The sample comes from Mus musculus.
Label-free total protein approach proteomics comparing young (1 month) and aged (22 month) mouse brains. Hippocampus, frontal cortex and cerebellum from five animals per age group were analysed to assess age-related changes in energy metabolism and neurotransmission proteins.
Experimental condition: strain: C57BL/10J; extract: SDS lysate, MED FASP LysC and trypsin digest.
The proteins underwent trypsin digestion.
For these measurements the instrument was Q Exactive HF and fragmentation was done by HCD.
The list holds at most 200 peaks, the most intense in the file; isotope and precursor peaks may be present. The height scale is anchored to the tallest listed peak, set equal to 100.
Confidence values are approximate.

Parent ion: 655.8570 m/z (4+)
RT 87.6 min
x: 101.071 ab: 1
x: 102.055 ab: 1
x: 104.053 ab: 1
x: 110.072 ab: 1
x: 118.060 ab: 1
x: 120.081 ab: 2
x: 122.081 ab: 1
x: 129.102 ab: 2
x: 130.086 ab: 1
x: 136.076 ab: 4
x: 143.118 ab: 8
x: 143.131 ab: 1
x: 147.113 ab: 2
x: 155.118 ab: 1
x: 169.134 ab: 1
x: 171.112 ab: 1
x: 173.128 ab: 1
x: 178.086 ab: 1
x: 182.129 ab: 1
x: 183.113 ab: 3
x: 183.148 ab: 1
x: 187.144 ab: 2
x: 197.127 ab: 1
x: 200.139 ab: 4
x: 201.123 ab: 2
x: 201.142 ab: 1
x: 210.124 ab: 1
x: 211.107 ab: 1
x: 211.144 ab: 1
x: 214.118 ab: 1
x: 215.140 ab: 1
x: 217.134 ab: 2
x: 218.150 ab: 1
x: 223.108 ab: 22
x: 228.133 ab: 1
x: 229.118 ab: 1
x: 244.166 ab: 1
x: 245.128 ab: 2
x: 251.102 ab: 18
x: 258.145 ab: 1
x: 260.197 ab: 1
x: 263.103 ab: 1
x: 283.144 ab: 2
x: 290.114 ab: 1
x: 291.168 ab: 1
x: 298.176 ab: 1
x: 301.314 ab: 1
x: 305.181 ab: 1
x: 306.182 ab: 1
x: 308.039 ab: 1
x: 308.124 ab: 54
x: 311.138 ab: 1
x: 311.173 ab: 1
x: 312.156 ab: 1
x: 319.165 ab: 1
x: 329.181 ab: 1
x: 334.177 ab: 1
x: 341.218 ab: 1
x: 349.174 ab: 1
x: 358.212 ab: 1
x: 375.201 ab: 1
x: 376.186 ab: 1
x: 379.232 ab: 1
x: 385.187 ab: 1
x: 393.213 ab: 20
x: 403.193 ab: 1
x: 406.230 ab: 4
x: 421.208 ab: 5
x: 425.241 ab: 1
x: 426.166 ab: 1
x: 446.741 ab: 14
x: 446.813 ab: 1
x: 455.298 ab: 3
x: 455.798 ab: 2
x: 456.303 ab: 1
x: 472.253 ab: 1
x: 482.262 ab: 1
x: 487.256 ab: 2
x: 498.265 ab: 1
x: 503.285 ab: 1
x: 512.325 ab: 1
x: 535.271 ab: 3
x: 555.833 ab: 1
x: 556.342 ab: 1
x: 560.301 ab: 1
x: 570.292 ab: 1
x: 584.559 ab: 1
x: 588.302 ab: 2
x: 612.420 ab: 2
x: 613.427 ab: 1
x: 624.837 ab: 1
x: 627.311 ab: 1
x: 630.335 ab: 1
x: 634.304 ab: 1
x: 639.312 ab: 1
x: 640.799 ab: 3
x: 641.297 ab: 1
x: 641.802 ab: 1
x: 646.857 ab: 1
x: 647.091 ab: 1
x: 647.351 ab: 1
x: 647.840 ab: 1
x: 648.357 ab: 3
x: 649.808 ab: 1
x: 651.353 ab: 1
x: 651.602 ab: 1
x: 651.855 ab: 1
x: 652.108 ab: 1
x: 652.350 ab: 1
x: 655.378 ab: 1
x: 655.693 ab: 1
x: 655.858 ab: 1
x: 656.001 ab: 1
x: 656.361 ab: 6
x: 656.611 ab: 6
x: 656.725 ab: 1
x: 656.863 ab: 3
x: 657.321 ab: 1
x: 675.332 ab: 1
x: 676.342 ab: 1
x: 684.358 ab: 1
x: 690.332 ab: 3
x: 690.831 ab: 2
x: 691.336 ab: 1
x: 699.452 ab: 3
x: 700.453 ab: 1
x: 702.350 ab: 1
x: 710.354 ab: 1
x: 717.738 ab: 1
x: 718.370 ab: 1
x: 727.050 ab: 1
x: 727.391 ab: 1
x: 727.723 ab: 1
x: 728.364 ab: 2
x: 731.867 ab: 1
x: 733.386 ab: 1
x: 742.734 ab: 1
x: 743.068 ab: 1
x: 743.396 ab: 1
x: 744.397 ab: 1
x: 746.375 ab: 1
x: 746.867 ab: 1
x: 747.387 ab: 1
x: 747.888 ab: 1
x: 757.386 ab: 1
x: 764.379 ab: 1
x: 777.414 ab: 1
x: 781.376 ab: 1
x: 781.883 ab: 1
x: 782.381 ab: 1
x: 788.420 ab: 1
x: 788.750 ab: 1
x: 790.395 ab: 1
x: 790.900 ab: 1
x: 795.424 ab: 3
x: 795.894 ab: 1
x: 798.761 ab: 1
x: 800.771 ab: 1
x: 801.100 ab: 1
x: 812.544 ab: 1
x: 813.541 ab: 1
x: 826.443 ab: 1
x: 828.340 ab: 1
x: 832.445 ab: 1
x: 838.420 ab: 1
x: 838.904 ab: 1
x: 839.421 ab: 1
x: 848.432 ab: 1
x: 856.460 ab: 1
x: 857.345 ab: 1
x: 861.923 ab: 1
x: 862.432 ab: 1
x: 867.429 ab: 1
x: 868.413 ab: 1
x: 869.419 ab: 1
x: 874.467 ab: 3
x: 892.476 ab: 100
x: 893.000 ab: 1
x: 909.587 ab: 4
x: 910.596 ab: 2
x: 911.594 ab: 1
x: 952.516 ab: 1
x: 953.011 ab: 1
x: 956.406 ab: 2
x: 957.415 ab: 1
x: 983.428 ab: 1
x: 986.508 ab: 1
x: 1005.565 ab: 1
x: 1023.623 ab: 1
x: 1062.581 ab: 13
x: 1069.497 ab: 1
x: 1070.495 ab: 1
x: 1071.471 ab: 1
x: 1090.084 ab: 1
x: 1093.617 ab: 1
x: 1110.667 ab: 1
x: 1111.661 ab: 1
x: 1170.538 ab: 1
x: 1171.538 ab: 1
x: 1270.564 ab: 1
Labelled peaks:
- 101.071: a1
- 102.055: Imm-E
- 110.072: Imm-H
- 120.081: Imm-F
- 129.102: y1-H2O
- 130.086: y1-NH3
- 147.113: y1
- 200.139: a2
- 201.142: a2 iso1
- 210.124: b2-H2O
- 211.107: b2-NH3
- 228.133: b2
- 260.197: y2
- 311.173: b3-H2O
- 312.156: b3-NH3
- 329.181: b3
- 425.241: b4-NH3
- 455.298: y8 2+
- 455.798: y8 2+ iso1
- 456.303: y8 2+ iso2
- 482.262: b5-NH3
- 512.325: y9 2+
- 555.833: y10 2+
- 612.420: y5
- 613.427: y5 iso1
- 640.799: b12-H2O 2+
- 641.297: b12-H2O 2+ iso1
- 641.802: b12-H2O 2+ iso2
- 649.808: b12 2+
- 651.353: parent-H2O 4+
- 651.602: parent-NH3 4+
- 651.855: parent-NH3 4+ iso1
- 652.108: parent-NH3 4+ iso2
- 655.858: parent 4+
- 690.332: b13-H2O 2+
- 690.831: b13-H2O 2+ iso1
- 691.336: b13-H2O 2+ iso2
- 699.452: y6
- 700.453: y6 iso1
- 727.050: y20 3+
- 727.391: y20 3+ iso1
- 727.723: y20 3+ iso2
- 757.386: b8-NH3
- 790.395: b15-H2O 2+
- 790.900: b15-H2O 2+ iso1
- 909.587: y8
- 910.596: y8 iso1
- 911.594: y8 iso2
- 952.516: y17 2+
- 953.011: y17 2+ iso1
- 1023.623: y9
- 1090.084: y20 2+
- 1110.667: y10
- 1111.661: y10 iso1
Candidates, best first:
1. QVTLGAFGHEEEVISNPLSPRVIK, probability 0.90
Elemental formula: C117H190N32O36 | Calculated mass: 2619.4021 Da | Bonds covered: 12 of 23 | From protein: Phosphorylase b kinase regulatory subunit beta (Phkb, Q7TSH2) | Position in protein: 801-824 | Precursor neutral mass: 2619.399 Da
Further peaks fit a co-eluting peptide: SYGIPFIETSAK (2+), giving y2 218.150, b2 251.102, y3 305.181, b3 308.124, y4 406.230, b4 421.208, y5 535.271, y6 648.357, y7 795.424, y8 892.476, y9 1005.565, y10 1062.581